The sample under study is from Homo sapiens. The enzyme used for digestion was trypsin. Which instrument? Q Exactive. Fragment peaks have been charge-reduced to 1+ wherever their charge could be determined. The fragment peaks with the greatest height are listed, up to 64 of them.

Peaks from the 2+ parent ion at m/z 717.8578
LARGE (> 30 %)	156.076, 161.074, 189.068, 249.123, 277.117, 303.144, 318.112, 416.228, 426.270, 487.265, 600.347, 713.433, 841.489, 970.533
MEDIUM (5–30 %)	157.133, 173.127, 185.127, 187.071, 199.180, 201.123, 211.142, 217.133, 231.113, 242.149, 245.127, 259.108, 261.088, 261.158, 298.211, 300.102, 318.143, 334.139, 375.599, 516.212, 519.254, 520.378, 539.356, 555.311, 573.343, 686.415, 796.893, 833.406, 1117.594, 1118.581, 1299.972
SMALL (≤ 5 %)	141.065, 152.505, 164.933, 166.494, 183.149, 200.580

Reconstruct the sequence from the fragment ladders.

Precursor: m/z 717.8578; charge: 2+; neutral mass: 1433.701 Da.

With water plus a proton (19.018) as the starting point, the y ladder from the C-terminus reads:
y1 156.076: +137.058 = H
y2 303.144: +147.068 = F
y3 416.228: +113.084 = L/I
y4 487.265: +71.037 = A
y5 600.347: +113.082 = L/I
y6 713.433: +113.086 = L/I
y? 841.489: +128.056 = possibly Q, or A + G (order not shown)
y? 970.533: +129.044 = E
y? 1117.594: +147.061 = F
From the last y ion to the intact peptide (MH+): 317.11 = possibly M + W (order not shown)

In the b series, reading runs from the N-terminus and begins at a proton (1.007):
b2 189.068: +188.061 = possibly G + M, or S + T (order not shown)
b3 318.112: +129.044 = E

That gives {188.061}EFE{128.056}LLALFH; these steps do not settle the rest. Read L as L or I.

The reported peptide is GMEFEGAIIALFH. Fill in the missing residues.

GM accounts for the 188.061 gap (calc. 188.062).
GA accounts for the 128.056 gap (calc. 128.059).
Its calculated mass is 1433.701 Da, and the precursor gives 1433.701.

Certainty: very high, 99%
Peak annotations: 841.49 y8 | 189.07 b2 | 156.08 y1 | 318.11 b3 | 161.07 a2 | 970.53 y9 | 487.27 y4 | 600.35 y5 | 303.14 y2 | 277.12 internal EF | 713.43 y6 | 249.12 internal EF-CO | 416.23 y3 | 1117.59 y10 | 242.15 internal GAI | 259.11 internal EF-H2O | 185.13 internal AI | 261.09 internal ME | 298.21 internal AII | 300.10 b3-H2O | 157.13 internal AI-CO | 334.14 internal FEG | 261.16 internal LF | 187.07 internal EG